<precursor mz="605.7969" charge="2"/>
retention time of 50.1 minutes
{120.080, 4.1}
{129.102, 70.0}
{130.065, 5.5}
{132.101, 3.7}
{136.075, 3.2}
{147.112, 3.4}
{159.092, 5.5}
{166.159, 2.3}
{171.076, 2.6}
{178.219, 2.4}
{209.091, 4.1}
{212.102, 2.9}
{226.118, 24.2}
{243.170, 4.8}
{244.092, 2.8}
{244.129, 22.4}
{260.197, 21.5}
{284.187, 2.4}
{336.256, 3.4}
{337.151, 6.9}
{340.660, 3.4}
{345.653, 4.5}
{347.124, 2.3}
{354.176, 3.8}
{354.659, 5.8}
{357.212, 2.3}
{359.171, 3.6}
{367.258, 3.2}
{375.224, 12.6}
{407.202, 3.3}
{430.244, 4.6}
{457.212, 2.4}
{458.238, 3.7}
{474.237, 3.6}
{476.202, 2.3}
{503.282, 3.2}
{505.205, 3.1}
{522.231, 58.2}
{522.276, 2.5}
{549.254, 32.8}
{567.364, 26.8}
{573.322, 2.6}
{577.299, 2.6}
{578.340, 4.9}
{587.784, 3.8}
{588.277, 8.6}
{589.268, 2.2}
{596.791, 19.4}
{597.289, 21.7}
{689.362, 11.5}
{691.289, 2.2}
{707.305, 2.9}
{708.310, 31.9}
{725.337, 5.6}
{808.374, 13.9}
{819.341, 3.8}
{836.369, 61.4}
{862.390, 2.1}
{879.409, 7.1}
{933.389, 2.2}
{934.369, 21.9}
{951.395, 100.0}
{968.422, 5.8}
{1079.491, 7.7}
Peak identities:
132.101  y1
260.197  y2
375.224  y3
503.282  y4
689.362  y5
407.202  b3
522.231  b4
708.310  b5
354.659  b5^2
836.369  b6
951.395  b7
476.202  b7^2
1079.491  b8
243.170  y2-NH3
357.212  y3-H2O
505.205  b4-NH3
691.289  b5-NH3
345.653  b5-H2O^2
819.341  b6-NH3
933.389  b7-H2O
934.369  b7-NH3
808.374  a6
596.791  p-H2O^2
597.289  p-NH3^2
244.092  internal-QD
244.129  internal-DK
136.075  Imm-Y
159.092  Imm-W
ID: RYSDWQDKL (99%)
Modifications: none; Precursor mass error: +1.2 ppm; Explained intensity: 62%; Cleavages seen: 6 of 8; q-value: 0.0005

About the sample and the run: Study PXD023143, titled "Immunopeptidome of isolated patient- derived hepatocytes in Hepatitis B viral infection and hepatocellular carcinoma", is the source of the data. The sample derives from Homo sapiens. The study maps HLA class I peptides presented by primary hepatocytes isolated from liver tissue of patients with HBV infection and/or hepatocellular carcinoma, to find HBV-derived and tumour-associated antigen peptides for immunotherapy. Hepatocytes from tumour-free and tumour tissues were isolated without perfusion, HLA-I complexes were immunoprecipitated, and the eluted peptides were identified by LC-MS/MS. The sample: extract: HLA-I bound peptides (immunoprecipitation). Protease digestion: not performed. Instrument: Orbitrap Fusion Lumos, HCD.